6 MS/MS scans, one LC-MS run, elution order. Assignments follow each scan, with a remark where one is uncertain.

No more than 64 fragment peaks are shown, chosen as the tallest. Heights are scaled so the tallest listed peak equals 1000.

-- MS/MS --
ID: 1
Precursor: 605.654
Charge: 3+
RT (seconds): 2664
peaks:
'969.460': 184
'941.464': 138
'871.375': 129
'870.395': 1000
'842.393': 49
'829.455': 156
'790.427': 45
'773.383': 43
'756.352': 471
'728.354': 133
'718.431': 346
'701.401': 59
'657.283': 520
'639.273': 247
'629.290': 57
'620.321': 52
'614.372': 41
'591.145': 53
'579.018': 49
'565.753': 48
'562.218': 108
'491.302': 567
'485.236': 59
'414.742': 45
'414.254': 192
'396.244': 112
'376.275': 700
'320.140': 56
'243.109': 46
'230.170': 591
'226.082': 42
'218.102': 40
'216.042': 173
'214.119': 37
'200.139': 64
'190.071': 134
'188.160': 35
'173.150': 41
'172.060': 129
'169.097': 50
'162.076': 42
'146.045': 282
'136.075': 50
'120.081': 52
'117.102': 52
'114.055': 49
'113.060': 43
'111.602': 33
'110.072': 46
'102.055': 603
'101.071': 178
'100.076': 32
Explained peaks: 376.28 is y1 | 491.30 is y2 | 718.43 is y4 | 414.25 is b2 | 657.28 is b3 | 756.35 is b4 | 870.40 is b5 | 969.46 is b6 | 701.40 is y4-NH3 | 829.46 is y5-NH3 | 414.74 is y5-H2O^2 | 396.24 is b2-H2O | 639.27 is b3-H2O | 629.29 is a3 | 728.35 is a4 | 941.46 is a6 | 214.12 is VN internal | 243.11 is QN internal | 101.07 is Q immonium | 136.08 is Y immonium | 216.04 is Y(ph) immonium | 230.17 is intact tag
Ranked matches: {"[+229.1629]-PSY[+79.9663]VNVQNLDK[+229.1629]": "almost certain, 99%"}

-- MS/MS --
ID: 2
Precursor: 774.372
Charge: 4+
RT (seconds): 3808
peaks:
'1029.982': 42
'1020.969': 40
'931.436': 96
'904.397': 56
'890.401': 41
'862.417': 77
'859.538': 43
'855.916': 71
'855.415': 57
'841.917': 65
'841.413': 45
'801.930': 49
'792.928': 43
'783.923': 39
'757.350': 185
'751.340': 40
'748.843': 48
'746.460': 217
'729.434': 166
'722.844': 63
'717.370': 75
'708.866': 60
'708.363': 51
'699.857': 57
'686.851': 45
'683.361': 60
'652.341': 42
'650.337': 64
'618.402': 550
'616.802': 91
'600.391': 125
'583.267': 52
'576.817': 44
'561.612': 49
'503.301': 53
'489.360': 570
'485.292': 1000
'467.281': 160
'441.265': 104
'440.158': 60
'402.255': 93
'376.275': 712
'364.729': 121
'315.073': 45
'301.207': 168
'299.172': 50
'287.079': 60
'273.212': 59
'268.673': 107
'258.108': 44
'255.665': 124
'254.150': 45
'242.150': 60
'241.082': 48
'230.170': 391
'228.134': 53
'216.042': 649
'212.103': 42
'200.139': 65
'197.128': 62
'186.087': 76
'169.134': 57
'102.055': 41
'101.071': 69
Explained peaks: 376.28 is y1 | 489.36 is y2 | 618.40 is y3 | 746.46 is y4 | 859.54 is y5 | 301.21 is b1 | 402.26 is b2 | 583.27 is b3 | 616.80 is b9^2 | 722.84 is b11^2 | 904.40 is b14^2 | 600.39 is y3-H2O | 729.43 is y4-NH3 | 364.73 is y4-H2O^2 | 1029.98 is y15-NH3^2 | 485.29 is b3-H3PO4 | 757.35 is b12-H3PO4^2 | 855.42 is b14-H3PO4^2 | 273.21 is a1 | 169.13 is PV-CO internal | 186.09 is QG internal | 197.13 is PV internal | 200.14 is NL-CO internal | 212.10 is PN internal | 228.13 is NL internal | 242.15 is LQ internal | 258.11 is QE internal | 287.08 is Y[+79.9663]A-CO internal | 299.17 is ANL internal | 315.07 is Y[+79.9663]A internal | 440.16 is PVY[+79.9663] internal | 650.34 is PPNQGR internal | 101.07 is Q immonium | 102.06 is E immonium | 216.04 is Y(ph) immonium | 230.17 is intact tag | 855.92 is b14-H3PO4^2 isotope
Ranked matches: {"[+229.1629]-ATT[+79.9663]PPNQGRPDS[+79.9663]PVY[+79.9663]ANLQELK[+229.1629]": "highly likely, 90%"}

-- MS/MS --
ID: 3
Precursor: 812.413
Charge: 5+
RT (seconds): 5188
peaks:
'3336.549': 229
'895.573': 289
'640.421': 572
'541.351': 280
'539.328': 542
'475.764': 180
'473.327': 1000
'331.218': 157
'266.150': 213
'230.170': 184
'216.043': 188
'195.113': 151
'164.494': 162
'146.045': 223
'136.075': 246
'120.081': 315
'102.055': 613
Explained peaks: 539.33 is y5 | 331.22 is b1 | 541.35 is b3 | 640.42 is b4 | 895.57 is b7 | 266.15 is APP internal | 102.06 is E immonium | 136.08 is Y immonium | 216.04 is Y(ph) immonium | 230.17 is intact tag
Ranked matches: {"[+229.1629]-TPLVLAAPPPDSPPAEDVYDVPPPAPDLY[+79.9663]DVPPGLR as its M+1 isotope": "about even, 40%", "[+229.1629]-TPLVLAAPPPDSPPAEDVY[+79.9663]DVPPPAPDLYDVPPGLR as its M+1 isotope": "less likely, 15%", "anything else": "about even, 45%"}

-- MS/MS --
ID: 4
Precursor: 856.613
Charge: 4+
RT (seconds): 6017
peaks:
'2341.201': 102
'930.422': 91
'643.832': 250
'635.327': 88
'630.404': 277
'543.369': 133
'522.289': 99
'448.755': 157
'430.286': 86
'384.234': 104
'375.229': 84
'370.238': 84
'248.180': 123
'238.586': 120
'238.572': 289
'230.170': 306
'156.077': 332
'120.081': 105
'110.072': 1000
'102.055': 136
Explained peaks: 156.08 is y1 | 930.42 is y5 | 430.29 is b2 | 543.37 is b3 | 630.40 is b4 | 384.23 is b5^2 | 448.76 is b6^2 | 522.29 is b7^2 | 643.83 is b9^2 | 375.23 is b5-H2O^2 | 102.06 is E immonium | 110.07 is H immonium | 120.08 is F immonium | 230.17 is intact tag
Ranked matches: {"[+229.1629]-SLLSHEFQDET[+79.9663]DT[+79.9663]EEETLY[+79.9663]SSK[+229.1629]H": "less likely, 20%", "[+229.1629]-SLLSHEFQDETDT[+79.9663]EEET[+79.9663]LY[+79.9663]SSK[+229.1629]H": "less likely, 20%", "[+229.1629]-SLLSHEFQDET[+79.9663]DTEEET[+79.9663]LY[+79.9663]SSK[+229.1629]H": "less likely, 20%", "anything else": "about even, 40%"}

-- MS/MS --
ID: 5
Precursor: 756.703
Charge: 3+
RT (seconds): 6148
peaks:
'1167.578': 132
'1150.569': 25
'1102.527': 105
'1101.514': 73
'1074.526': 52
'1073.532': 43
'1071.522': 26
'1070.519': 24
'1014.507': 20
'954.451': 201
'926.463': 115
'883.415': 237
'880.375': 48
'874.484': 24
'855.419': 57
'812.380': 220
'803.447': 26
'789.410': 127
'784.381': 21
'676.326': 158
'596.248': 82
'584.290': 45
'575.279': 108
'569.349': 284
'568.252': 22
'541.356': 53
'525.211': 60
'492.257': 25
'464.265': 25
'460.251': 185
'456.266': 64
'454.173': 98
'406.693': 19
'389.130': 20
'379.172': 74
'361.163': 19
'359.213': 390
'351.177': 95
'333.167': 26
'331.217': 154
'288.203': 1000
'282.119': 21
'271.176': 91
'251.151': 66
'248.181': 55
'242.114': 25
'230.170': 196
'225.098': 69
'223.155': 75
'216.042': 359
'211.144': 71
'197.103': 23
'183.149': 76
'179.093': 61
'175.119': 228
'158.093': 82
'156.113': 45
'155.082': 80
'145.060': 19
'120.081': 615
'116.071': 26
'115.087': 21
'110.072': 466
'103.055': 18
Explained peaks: 175.12 is y1 | 288.20 is y2 | 460.25 is y4 | 575.28 is y5 | 676.33 is y6 | 789.41 is y7 | 926.46 is y8 | 1070.52 is y10 | 1167.58 is y11 | 584.29 is y11^2 | 359.21 is b1 | 456.27 is b2 | 569.35 is b3 | 812.38 is b4 | 883.42 is b5 | 954.45 is b6 | 1101.51 is b7 | 158.09 is y1-NH3 | 271.18 is y2-NH3 | 331.22 is a1 | 541.36 is a3 | 784.38 is a4 | 855.42 is a5 | 1073.53 is a7 | 145.06 is GS internal | 155.08 is PG internal | 183.15 is PL-CO internal | 197.10 is SH-CO internal | 211.14 is PL internal | 223.16 is HL-CO internal | 225.10 is SH internal | 242.11 is PGS internal | 251.15 is HL internal | 282.12 is GSH internal | 379.17 is PGSH internal | 389.13 is TN[+0.9840]GD internal | 454.17 is PLY[+79.9663] internal | 492.26 is PGSHL internal | 525.21 is PLY[+79.9663]A internal | 596.25 is PLY[+79.9663]AA internal | 110.07 is H immonium | 120.08 is F immonium | 216.04 is Y(ph) immonium | 230.17 is intact tag | 1071.52 is y10 isotope | 1074.53 is a7 isotope
Ranked matches: {"[+229.1629]-EPLY[+79.9663]AAFPGSHLTN[+0.9840]GDLR": "highly likely, 90%"}

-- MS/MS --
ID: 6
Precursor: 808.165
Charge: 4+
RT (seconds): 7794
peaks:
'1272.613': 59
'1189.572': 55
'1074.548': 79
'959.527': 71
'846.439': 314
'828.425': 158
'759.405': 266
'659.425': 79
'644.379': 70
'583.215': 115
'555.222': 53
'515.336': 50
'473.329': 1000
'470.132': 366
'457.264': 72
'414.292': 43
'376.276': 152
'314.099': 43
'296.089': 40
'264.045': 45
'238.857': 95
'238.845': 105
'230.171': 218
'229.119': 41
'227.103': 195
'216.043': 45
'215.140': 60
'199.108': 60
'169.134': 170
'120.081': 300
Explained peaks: 376.28 is y1 | 473.33 is y2 | 659.43 is y4 | 414.29 is b2 | 515.34 is b3 | 644.38 is b4 | 759.41 is b5 | 846.44 is b6 | 959.53 is b7 | 1074.55 is b8 | 1189.57 is b9 | 828.43 is b6-H2O | 1272.61 is b10-H3PO4 | 199.11 is PE-CO internal | 215.14 is LT internal | 227.10 is PE internal | 229.12 is ID internal | 120.08 is F immonium | 230.17 is intact tag
Ranked matches: {"[+229.1629]-ALTEDSIDDT[+79.9663]FLPVPEYINQSVPK[+229.1629]": "about even, 55%", "[+229.1629]-ALTEDSIDDTFLPVPEY[+79.9663]INQSVPK[+229.1629]": "about even, 40%"}

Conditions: The material is from Homo sapiens. The study examines tyrosine kinase signaling networks downstream of HER2 inhibition in HER2-positive breast cancer cells, using a HER2-targeting DARPin, to look for a common adaptive response program. Phosphotyrosine peptides were enriched and quantified label-free by LC-MS. Conditions of this sample: material: epithelial cells; health: HER2-positive breast cancer; extract: phosphotyrosine immunoprecipitation and IMAC phosphopeptide enrichment. Proteins were proteolysed with trypsin. These are HCD spectra acquired on Q Exactive.